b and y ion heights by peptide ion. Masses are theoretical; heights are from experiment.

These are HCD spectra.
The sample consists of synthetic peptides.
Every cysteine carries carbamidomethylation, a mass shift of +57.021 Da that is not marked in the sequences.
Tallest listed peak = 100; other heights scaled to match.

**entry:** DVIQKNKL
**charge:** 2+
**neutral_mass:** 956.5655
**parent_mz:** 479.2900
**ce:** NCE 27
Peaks
132.102  12% y1
215.103  88% b2
260.197  12% y2
315.700  6% y5^2+
328.187  19% b3
372.242  100% y6^2+
374.240  12% y3
421.777  31% y7^2+
502.335  38% y4
630.393  69% y5
698.383  12% b6
743.477  88% y6
826.478  12% b7
//

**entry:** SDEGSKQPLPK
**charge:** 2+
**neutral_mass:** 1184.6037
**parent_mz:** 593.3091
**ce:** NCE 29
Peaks
147.113  25% y1
203.066  16% b2
244.166  100% y2
332.109  3% b3
427.758  14% y8^2+
454.302  14% y4
476.162  2% b5
492.280  36% y9^2+
549.793  9% y10^2+
582.361  3% y5
710.456  4% y6
732.316  20% b7
797.488  7% y7
829.369  3% b8
854.509  18% y8
942.453  43% b9
983.552  3% y9
//

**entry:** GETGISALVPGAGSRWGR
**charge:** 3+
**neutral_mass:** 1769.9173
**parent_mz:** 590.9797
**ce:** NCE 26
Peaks
187.071  7% b2
288.119  4% b3
345.140  5% b4
458.225  5% b5
472.246  12% y9^2+
521.781  11% y10^2+
545.257  1% b6
578.323  19% y11^2+
613.841  23% y12^2+
616.294  1% b7
657.357  100% y13^2+
713.899  10% y14^2+
742.410  21% y15^2+
792.934  15% y16^2+
943.486  2% y9
//

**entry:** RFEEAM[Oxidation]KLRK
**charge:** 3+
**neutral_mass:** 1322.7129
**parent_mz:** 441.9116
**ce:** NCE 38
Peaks
147.113  13% y1
208.653  2% y3^2+
272.700  4% y4^2+
303.214  11% y2
304.177  22% b2
416.298  72% y3
433.219  69% b3
544.393  47% y4
562.262  100% b4
633.299  50% b5
780.334  3% b6
//

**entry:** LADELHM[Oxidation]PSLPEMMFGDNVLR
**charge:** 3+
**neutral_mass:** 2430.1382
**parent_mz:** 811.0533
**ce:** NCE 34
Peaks
175.119  41% y1
185.128  10% b2
288.203  10% y2
300.155  6% b3
501.314  39% y4
616.341  7% y5
654.807  12% y11^2+
673.363  73% y6
679.341  16% b6
803.392  5% y14^2+
820.431  100% y7
826.376  35% b7
951.472  63% y8
1010.461  9% b9
1082.512  53% y9
1123.545  45% b10
1211.555  21% y10
1308.608  43% y11
1349.641  10% b12
1605.776  7% y14
//

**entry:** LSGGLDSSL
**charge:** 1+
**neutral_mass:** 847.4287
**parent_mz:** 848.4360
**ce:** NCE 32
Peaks
132.102  2% y1
201.123  25% b2
219.134  17% y2
258.145  4% b3
306.166  9% y3
315.166  100% b4
421.193  10% y4
428.250  23% b5
534.277  5% y5
543.277  33% b6
591.298  3% y6
630.309  20% b7
648.320  11% y7
717.341  11% b8
735.352  10% y8
//

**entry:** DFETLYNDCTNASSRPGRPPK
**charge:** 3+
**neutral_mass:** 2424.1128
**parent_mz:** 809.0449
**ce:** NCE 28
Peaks
147.113  2% y1
249.163  1% y4^2+
263.103  24% b2
341.218  4% y3
392.145  13% b3
491.283  2% y9^2+
493.193  14% b4
526.802  3% y10^2+
583.823  3% y11^2+
606.277  4% b5
634.347  4% y12^2+
651.394  3% y6
714.362  22% y13^2+
769.340  2% b6
771.876  21% y14^2+
828.897  53% y15^2+
910.429  100% y16^2+
966.971  32% y17^2+
1017.495  34% y18^2+
1082.016  13% y19^2+
//

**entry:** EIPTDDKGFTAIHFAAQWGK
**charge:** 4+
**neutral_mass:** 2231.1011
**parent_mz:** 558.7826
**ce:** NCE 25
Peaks
147.113  1% y1
243.134  8% b2
404.211  1% y7^2+
472.741  4% y8^2+
521.281  2% y14^3+
559.623  4% y15^3+
564.801  1% y10^2+
589.309  2% y5
597.965  4% y16^3+
615.325  3% y11^2+
631.648  9% y17^3+
660.346  3% y6
663.999  100% y18^3+
717.370  3% y13^2+
781.417  1% y14^2+
807.415  4% y7
896.444  1% y16^2+
944.474  1% y8
//

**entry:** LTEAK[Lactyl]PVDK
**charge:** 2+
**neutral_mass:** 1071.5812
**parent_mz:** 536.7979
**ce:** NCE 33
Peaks
147.113  7% y1
215.139  20% b2
262.140  16% y2
329.692  1% y5^2+
344.182  2% b3
361.208  2% y3
365.211  1% y6^2+
415.219  2% b4
429.732  1% y7^2+
458.261  100% y4
463.745  1% b8^2+
480.256  4% y8^2+
615.335  1% b5
658.377  22% y5
729.414  42% y6
858.457  60% y7
959.504  32% y8
//

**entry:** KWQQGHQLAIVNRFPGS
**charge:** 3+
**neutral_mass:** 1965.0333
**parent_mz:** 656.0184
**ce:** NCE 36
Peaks
106.050  3% y1
260.124  24% y3
315.182  5% b2
383.193  27% b6^2+
388.706  1% y7^2+
407.193  7% y4
447.222  100% b7^2+
480.767  2% y9^2+
503.764  32% b8^2+
537.309  2% y10^2+
539.283  35% b9^2+
563.294  6% y5
571.299  2% b4
595.825  4% b10^2+
628.320  5% b5
645.359  2% b11^2+
669.867  2% y12^2+
677.337  31% y6
698.378  1% y13^2+
765.379  36% b6
776.405  54% y7
780.431  3% b13^2+
826.437  2% y15^2+
853.966  3% b14^2+
889.489  41% y8
893.438  5% b7
919.476  6% y16^2+
960.526  50% y9
1006.522  1% b8
1073.610  24% y10
1077.559  2% b9
1201.669  6% y11
//

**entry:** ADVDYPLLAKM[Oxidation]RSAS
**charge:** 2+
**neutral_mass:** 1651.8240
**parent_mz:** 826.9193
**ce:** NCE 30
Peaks
187.071  17% b2
286.140  15% b3
401.167  78% b4
420.220  5% y4
440.239  3% y8^2+
496.781  3% y9^2+
545.308  66% y10^2+
564.230  23% b5
567.255  12% y5
626.840  65% y11^2+
661.283  6% b6
684.353  12% y12^2+
695.350  23% y6
733.887  31% y13^2+
738.879  5% b13^2+
766.388  38% y7
774.398  11% b14^2+
791.401  6% y14^2+
879.472  22% y8
887.451  5% b8
958.488  3% b9
992.556  15% y9
1089.609  100% y10
1252.672  11% y11
1367.699  8% y12
//

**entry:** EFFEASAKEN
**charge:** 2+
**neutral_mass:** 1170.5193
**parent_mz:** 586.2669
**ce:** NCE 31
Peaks
133.061  45% y1
277.118  100% b2
390.198  32% y3
424.187  10% b3
448.211  8% y8^2+
461.235  26% y4
548.267  60% y5
619.305  98% y6
748.347  51% y7
895.416  55% y8
//

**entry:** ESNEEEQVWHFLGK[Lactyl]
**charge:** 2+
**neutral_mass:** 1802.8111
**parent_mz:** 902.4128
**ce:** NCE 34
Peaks
110.071  24% H immonium
217.082  9% b2
219.134  46% y1
276.155  100% y2
331.125  17% b3
389.239  10% y3
460.167  7% b4
536.308  15% y4
673.367  33% y5
859.446  22% y6
1086.573  7% y8
//